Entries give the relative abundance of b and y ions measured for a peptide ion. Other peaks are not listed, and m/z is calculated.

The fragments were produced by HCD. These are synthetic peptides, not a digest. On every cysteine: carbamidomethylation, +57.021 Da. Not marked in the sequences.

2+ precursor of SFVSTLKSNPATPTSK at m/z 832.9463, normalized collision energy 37
147.113|9.03 <y1>; 234.145|39.21 <y2>; 235.108|87.11 <b2>; 334.176|27.22 <b3>; 335.193|15.69 <y3>; 421.208|4.57 <b4>; 432.245|100.00 <y4>; 482.759|1.46 <b9++>; 515.780|4.84 <y10++>; 522.256|2.84 <b5>
531.285|1.25 <b10++>; 533.293|17.76 <y5>; 572.322|2.27 <y11++>; 604.330|2.33 <y6>; 617.327|7.51 <b12++>; 635.340|2.71 <b6>; 666.362|4.79 <y13++>; 701.383|38.57 <y7>; 715.896|2.63 <y14++>; 716.378|2.26 <b14++>
763.435|1.36 <b7>; 789.430|1.42 <y15++>; 815.426|10.73 <y8>; 850.467|7.40 <b8>; 902.458|25.32 <y9>; 964.510|11.62 <b9>; 1030.553|19.82 <y10>; 1132.600|2.32 <b11>; 1143.637|9.46 <y11>; 1233.647|4.31 <b12>
1244.684|5.82 <y12>; 1331.717|11.79 <y13>

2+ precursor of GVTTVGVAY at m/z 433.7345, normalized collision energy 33
157.097|0.38 <b2>; 182.081|100.00 <y1>; 253.118|15.04 <y2>; 258.145|1.11 <b3>; 359.193|0.27 <b4>; 515.282|3.76 <b6>; 614.351|4.48 <b7>; 685.388|2.92 <b8>

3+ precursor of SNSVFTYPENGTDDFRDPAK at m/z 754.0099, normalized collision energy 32
147.113|10.99 <y1>; 202.082|57.23 <b2>; 218.150|4.82 <y2>; 289.114|39.82 <b3>; 315.203|67.48 <y3>; 367.203|1.99 <y6++>; 388.183|4.53 <b4>; 430.230|3.20 <y4>; 535.251|2.46 <b5>; 561.265|0.93 <y10++>
586.331|2.77 <y5>; 618.286|10.68 <y11++>; 636.299|0.59 <b6>; 682.807|4.41 <y12++>; 731.334|100.00 <y13++>; 733.399|17.63 <y6>; 812.866|27.91 <y14++>; 848.426|9.19 <y7>; 863.389|11.60 <y15++>; 936.924|20.65 <y16++>
963.453|4.46 <y8>; 973.414|1.32 <b17++>; 986.458|4.01 <y17++>; 1029.974|3.08 <y18++>; 1064.501|2.95 <y9>; 1121.522|8.84 <y10>; 1235.565|9.74 <y11>; 1364.608|4.57 <y12>; 1412.596|1.73 <b13>; 1461.661|26.44 <y13>
1624.724|2.17 <y14>

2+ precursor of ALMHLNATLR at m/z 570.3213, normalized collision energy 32
175.119|13.87 <y1>; 185.128|21.29 <b2>; 288.203|1.92 <y2>; 316.169|2.36 <b3>; 389.251|5.91 <y3>; 412.741|93.75 <y7++>; 453.228|17.68 <b4>; 460.288|8.71 <y4>; 478.261|45.21 <y8++>; 534.803|14.54 <y9++>
566.312|9.20 <b5>; 574.331|66.60 <y5>; 680.355|1.97 <b6>; 687.415|100.00 <y6>; 751.392|3.46 <b7>; 824.474|68.46 <y7>; 852.440|3.30 <b8>; 955.514|40.31 <y8>

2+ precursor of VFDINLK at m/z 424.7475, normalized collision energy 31
147.113|17.36 <y1>; 247.144|12.24 <b2>; 260.197|32.84 <y2>; 362.171|4.07 <b3>; 374.240|46.70 <y3>; 475.255|0.21 <b4>; 487.324|43.82 <y4>; 602.351|100.00 <y5>; 749.419|74.61 <y6>

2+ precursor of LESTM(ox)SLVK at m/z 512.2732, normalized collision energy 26
147.113|5.46 <y1>; 243.134|47.80 <b2>; 246.181|3.27 <y2>; 330.166|2.55 <b3>; 347.694|0.53 <y6++>; 359.265|0.83 <y3>; 391.210|2.02 <y7++>; 431.214|0.14 <b4>; 446.297|2.61 <y4>; 455.731|0.90 <y8++>
578.249|0.26 <b5>; 593.333|3.48 <y5>; 665.281|0.47 <b6>; 694.380|7.04 <y6>; 778.365|0.43 <b7>; 781.412|100.00 <y7>; 877.434|0.53 <b8>; 910.455|20.42 <y8>

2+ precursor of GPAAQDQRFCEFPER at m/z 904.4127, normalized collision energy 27
175.119|21.84 <y1>; 401.214|9.49 <y3>; 540.241|6.38 <b6>; 548.283|32.06 <y4>; 634.796|100.00 <y9++>; 692.309|3.63 <y10++>; 704.309|3.55 <b12++>; 791.857|3.49 <y12++>; 824.401|3.61 <b8>; 827.376|8.64 <y13++>
837.356|2.65 <y6>; 971.469|3.91 <b9>; 984.424|8.93 <y7>; 1131.500|3.33 <b10>; 1260.543|20.24 <b11>; 1268.584|4.30 <y9>; 1407.611|13.61 <b12>; 1633.706|11.41 <b14>

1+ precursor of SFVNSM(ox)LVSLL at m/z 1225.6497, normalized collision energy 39
235.108|100.00 <b2>; 245.186|3.86 <y2>; 334.176|38.06 <b3>; 448.219|14.38 <b4>; 535.251|20.28 <b5>; 682.286|6.71 <b6>

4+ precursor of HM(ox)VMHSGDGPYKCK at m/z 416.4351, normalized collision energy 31
147.113|50.63 <y1>; 285.102|14.60 <b2>; 307.143|96.29 <y2>; 326.638|16.41 <b5++>; 348.181|18.43 <y5++>; 376.692|100.00 <y6++>; 383.510|11.61 <y10+++>; 384.170|31.76 <b3>; 435.238|44.97 <y3>; 456.179|40.16 <b8++>
462.716|16.56 <y8++>; 484.689|91.41 <b9++>; 506.232|75.98 <y9++>; 515.211|25.22 <b4>; 533.216|9.11 <b10++>; 574.761|24.62 <y10++>; 598.302|44.02 <y4>; 695.354|15.21 <y5>; 752.376|16.52 <y6>; 867.403|6.21 <y7>

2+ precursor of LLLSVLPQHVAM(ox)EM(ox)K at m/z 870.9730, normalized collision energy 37
147.113|7.75 <y1>; 227.175|100.00 <b2>; 294.148|8.86 <y2>; 340.259|20.21 <b3>; 423.191|2.47 <y3>; 427.292|15.61 <b4>; 526.360|9.00 <b5>; 551.755|7.66 <y9++>; 570.226|3.74 <y4>; 608.297|1.87 <y10++>
641.263|13.11 <y5>; 740.332|6.15 <y6>; 877.391|8.89 <y7>; 1005.449|1.73 <y8>; 1102.502|25.27 <y9>; 1215.586|5.63 <y10>; 1401.687|2.27 <y12>

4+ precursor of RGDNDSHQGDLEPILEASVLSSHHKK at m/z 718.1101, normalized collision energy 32
147.113|9.76 <y1>; 275.208|5.81 <y2>; 318.682|1.44 <y5++>; 329.157|5.08 <b3>; 391.662|7.26 <b7++>; 412.267|8.63 <y3>; 418.741|5.25 <y7++>; 442.189|2.39 <b12+++>; 455.692|17.47 <b8++>; 468.275|2.58 <y8++>
474.540|4.62 <b13+++>; 484.202|3.66 <b9++>; 511.791|5.14 <y9++>; 512.234|3.96 <b14+++>; 541.716|28.39 <b10++>; 547.309|3.96 <y10++>; 549.326|4.62 <y4>; 549.929|2.04 <b15+++>; 558.227|20.24 <b5>; 592.943|3.57 <b16+++>
598.258|18.59 <b11++>; 611.831|4.71 <y11++>; 636.358|7.76 <y5>; 645.259|10.66 <b6>; 662.779|100.00 <b12++>; 668.373|5.44 <y12++>; 711.306|30.15 <b13++>; 723.390|24.28 <y6>; 767.848|53.52 <b14++>; 771.405|3.61 <y21+++>
773.441|15.25 <y14++>; 782.318|13.29 <b7>; 824.390|20.40 <b15++>; 836.474|25.05 <y7>; 837.962|2.16 <y15++>; 888.911|15.50 <b16++>; 894.504|2.49 <y16++>; 924.430|6.15 <b17++>; 935.542|8.99 <y8>; 980.529|8.77 <y18++>
1022.574|16.70 <y9>; 1044.558|3.69 <y19++>; 1082.425|1.96 <b10>; 1093.611|10.61 <y10>; 1222.654|7.86 <y11>; 1324.551|9.23 <b12>; 1335.738|4.15 <y12>

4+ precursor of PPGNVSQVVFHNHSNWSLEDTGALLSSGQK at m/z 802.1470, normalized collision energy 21
147.113|7.02 <y1>; 275.171|1.79 <y2>; 332.193|9.04 <y3>; 366.716|2.38 <y7++>; 419.225|21.44 <y4>; 506.257|44.78 <y5>; 538.783|3.16 <y11++>; 600.957|7.30 <b16+++>; 603.304|3.77 <y12++>; 619.341|51.66 <y6>
629.968|14.34 <b17+++>; 659.846|7.29 <y13++>; 667.662|7.44 <b18+++>; 710.677|50.05 <b19+++>; 732.425|38.35 <y7>; 749.019|56.30 <b20+++>; 776.705|15.87 <y21+++>; 779.405|2.76 <b8>; 782.701|72.46 <b21+++>; 801.709|79.88 <b22+++>
803.462|20.25 <y8>; 807.892|3.77 <b15++>; 825.388|100.00 <b23+++>; 860.484|44.41 <y9>; 863.082|65.67 <b24+++>; 900.777|18.90 <b25+++>; 900.932|5.15 <b16++>; 929.788|15.84 <b26+++>; 944.448|11.82 <b17++>; 961.531|13.89 <y10>
1000.990|13.60 <b18++>; 1020.492|3.52 <b29+++>; 1065.511|14.64 <b19++>; 1076.558|19.54 <y11>; 1123.025|10.08 <b20++>; 1173.549|3.27 <b21++>; 1202.059|3.23 <b22++>; 1205.601|9.30 <y12>; 1237.578|9.66 <b23++>

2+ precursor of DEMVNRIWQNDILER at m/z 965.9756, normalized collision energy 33
175.119|53.81 <y1>; 245.077|17.44 <b2>; 376.117|16.75 <b3>; 475.186|3.17 <b4>; 530.330|61.23 <y4>; 645.357|3.45 <y5>; 671.865|3.77 <y10++>; 728.886|3.74 <y11++>; 745.330|4.68 <b6>; 759.400|4.29 <y6>
843.941|26.37 <y13++>; 858.414|11.00 <b7>; 887.458|10.13 <y7>; 908.462|100.00 <y14++>; 1044.493|4.70 <b8>; 1073.537|26.88 <y8>; 1186.621|14.79 <y9>; 1286.595|5.80 <b10>; 1401.622|38.16 <b11>; 1756.832|3.70 <b14>